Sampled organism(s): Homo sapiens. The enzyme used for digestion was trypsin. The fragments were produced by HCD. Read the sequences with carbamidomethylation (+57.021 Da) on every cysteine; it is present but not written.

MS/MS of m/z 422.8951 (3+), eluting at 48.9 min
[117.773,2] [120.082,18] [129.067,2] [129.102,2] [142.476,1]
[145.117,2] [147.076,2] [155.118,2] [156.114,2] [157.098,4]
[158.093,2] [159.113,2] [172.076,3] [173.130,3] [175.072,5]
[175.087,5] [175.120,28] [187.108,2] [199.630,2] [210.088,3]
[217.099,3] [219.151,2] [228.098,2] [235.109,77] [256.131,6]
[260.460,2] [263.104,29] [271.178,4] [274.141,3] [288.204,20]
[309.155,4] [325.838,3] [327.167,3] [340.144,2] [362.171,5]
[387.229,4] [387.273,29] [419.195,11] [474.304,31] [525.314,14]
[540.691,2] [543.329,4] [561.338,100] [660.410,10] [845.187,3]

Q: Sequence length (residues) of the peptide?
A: The peptide has 12 residues.

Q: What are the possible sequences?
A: DFVGSTVSSVLR
How sure: 0.99

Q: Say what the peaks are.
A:
175.120	y1
288.204	y2
387.273	y3
474.304	y4
561.338	y5
660.410	y6
263.104	b2
362.171	b3
419.195	b4
158.093	y1-NH3
271.178	y2-NH3
543.329	y5-H2O
235.109	a2
129.102	internal VG-CO
147.076	internal SS-CO
157.098	internal VG
159.113	internal VS-CO
175.072	internal SS
187.108	internal VS
256.131	internal VSS-H2O
274.141	internal VSS
120.082	immonium F

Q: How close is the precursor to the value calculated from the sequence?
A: Compared with the calculated m/z (422.8945), the error amounts to +1.5 ppm.